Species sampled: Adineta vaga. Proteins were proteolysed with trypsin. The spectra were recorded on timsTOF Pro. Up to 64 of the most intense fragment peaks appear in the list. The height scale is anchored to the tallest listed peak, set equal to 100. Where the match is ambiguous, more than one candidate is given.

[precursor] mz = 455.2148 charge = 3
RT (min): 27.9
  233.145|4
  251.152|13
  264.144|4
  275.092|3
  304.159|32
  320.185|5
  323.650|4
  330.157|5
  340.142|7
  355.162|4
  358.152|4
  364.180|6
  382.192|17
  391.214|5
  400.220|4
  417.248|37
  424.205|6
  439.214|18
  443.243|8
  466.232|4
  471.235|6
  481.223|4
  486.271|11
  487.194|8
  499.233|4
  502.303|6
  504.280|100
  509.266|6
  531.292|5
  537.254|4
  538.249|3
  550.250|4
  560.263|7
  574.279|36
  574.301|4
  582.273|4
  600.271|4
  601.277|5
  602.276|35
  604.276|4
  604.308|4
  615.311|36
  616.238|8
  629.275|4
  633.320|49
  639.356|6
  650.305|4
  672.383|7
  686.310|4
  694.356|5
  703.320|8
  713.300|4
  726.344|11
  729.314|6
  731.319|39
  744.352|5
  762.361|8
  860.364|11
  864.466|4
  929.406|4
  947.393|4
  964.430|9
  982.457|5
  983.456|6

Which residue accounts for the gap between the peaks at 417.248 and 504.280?
A gap of 87.032 fits serine (S), residue mass 87.032.

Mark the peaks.
304.159 is y2 +ER, 417.248 is y3 +L, 504.280 is y4 +S, 633.320 is y5 +E, 762.361 is y6 +E, 982.457 is y8 +GY, 560.263 is y9^2 +H, 382.192 is b3 +MLH, 439.214 is b4 +G, 602.276 is b5 +Y, 731.319 is b6 +E, 860.364 is b7 +E, 947.393 is b8 +S, 400.220 is y3-NH3, 486.271 is y4-H2O, 615.311 is y5-H2O, 744.352 is y6-H2O, 964.430 is y8-H2O, 364.180 is b3-H2O, 713.300 is b6-H2O, 574.279 is a5, 703.320 is a6, 251.152 is internal LH, 358.152 is internal HGY, 471.235 is internal LHGY, 487.194 is internal HGYE, 983.456 is y8 13C

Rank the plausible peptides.
MLHGYEESLER
Certainty: 0.99

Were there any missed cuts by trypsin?
Zero missed sites.

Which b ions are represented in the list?
b3, b4, b5, b6, b7 and b8.

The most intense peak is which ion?
m/z: 504.280 | Ion: y4 | Description: the last 4 residues (SLER), charge 1+

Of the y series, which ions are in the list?
y2, y3, y4, y5, y6, y8 and y9.